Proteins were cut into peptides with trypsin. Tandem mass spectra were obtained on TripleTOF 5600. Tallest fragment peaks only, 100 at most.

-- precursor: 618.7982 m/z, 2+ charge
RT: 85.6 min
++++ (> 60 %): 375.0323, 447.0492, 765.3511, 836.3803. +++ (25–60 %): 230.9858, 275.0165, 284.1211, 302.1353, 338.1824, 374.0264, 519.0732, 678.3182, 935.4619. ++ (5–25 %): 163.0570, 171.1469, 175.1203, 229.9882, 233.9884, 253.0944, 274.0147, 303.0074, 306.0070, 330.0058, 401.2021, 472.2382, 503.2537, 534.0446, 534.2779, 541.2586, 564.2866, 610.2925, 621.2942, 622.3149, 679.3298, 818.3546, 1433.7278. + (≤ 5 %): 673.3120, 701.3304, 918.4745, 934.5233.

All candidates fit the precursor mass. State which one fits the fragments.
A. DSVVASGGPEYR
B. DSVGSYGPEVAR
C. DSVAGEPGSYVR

Best fit: A

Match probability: 0.99
Peak identities:
y8	836.3803
y7	765.3511
b3-H2O	284.1211
y9	935.4619
y6	678.3182
b3	302.1353
y2	338.1824
b5	472.2382
y5	621.2942
y4	564.2866
b4	401.2021
y1	175.1203
b6-H2O	541.2586
parent-NH3²⁺	610.2925
b8	673.3120